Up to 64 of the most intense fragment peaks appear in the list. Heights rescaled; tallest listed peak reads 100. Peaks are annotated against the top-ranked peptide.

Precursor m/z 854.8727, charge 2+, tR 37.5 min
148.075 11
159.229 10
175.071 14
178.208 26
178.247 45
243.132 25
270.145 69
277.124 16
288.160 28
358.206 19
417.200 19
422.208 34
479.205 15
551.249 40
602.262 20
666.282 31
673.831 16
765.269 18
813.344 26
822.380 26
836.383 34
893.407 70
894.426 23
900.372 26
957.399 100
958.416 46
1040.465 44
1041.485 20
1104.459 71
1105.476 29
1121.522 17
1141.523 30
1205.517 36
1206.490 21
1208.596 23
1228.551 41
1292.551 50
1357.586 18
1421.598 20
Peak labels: 422.208 y_3 | 551.249 y_4 | 666.282 y_5 | 813.344 y_6 | 900.372 y_7 | 957.399 y_8 | 479.205 y_8^2 | 1104.459 y_9 | 1205.517 y_10 | 1292.551 y_11 | 1421.598 y_12 | 175.071 b_2 | 288.160 b_3 | 417.200 b_4 | 836.383 y_7-CH4SO | 893.407 y_8-CH4SO | 1040.465 y_9-CH4SO | 1141.523 y_10-CH4SO | 1228.551 y_11-CH4SO | 1357.586 y_12-CH4SO | 270.145 b_3-H2O | 243.132 internal IE
Top candidate: SSIESTFGSFDEM[+15.9949]QK [99%]
Mods: oxidation on M13
Chemical formula: C72H109N17O29S
Calculated mass: 1707.7298 Da
Precursor mass error: +0.6 ppm
Stretches of unproven order: M13-K15

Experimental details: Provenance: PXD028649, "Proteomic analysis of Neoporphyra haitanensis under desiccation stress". Taxon: Pyropia haitanensis. Experimental condition: material: thalli; treatment: desiccation to 5% relative water content. Peptides were produced with trypsin as the protease. Instrument = Orbitrap Fusion Lumos; fragmentation = HCD.